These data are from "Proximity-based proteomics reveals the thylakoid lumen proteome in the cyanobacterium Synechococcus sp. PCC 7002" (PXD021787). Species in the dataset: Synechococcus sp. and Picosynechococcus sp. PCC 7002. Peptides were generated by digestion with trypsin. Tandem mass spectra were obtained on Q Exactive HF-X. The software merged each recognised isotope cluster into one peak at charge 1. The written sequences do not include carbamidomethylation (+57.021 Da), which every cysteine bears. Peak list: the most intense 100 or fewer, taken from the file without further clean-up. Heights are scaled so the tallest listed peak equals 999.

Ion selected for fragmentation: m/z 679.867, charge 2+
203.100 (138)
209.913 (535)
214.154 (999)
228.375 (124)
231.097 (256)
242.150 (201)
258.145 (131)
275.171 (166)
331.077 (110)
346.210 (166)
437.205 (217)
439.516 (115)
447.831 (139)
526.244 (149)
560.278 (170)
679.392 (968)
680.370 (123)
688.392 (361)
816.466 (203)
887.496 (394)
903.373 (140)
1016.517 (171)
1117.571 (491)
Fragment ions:
ion	m/z
y2	275.171
y3	346.210
y7	688.392
y8	816.466
y9	887.496
y11	1117.571
b2	242.150
y2-NH3	258.145
b5-NH3	526.244
a2	214.154
int TE	231.097
Possible sequences:
1. QITEAQGTALAQK, high, 99%
Source protein: Ferrochelatase (hemH, B1XL79)